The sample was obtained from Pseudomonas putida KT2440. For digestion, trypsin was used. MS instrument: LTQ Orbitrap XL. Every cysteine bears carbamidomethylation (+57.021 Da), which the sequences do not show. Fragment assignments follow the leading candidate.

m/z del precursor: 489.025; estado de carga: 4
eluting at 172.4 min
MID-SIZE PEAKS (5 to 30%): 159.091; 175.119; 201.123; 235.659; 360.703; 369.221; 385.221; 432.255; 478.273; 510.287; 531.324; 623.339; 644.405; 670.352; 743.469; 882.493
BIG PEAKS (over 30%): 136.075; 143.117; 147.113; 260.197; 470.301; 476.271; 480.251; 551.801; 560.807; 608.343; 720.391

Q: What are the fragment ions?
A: y(1) (147.113), y(2) (260.197), y(6)^2+ (360.703), b(3) (385.221), y(4) (476.271), b(9)^2+ (510.287), b(10)-H2O^2+ (551.801), b(10)^2+ (560.807), b(11)-H2O^2+ (608.343), y(5) (623.339), b(6) (670.352), y(6) (720.391), b(8) (882.493)

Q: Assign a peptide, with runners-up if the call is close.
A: LRDIDGIVHTIPFSEIK
P(correct): 0.99
Other candidates: none close

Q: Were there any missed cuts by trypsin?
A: 1, located after R2.

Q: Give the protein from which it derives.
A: Mechanosensitive ion channel protein (PP_1728, Q88M46), residues 579 to 595.

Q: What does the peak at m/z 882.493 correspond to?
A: m/z 882.493: b(8), the first 8 residues (LRDIDGIV), charge 1+.

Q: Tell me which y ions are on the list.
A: y1, y2, y4, y5 and y6.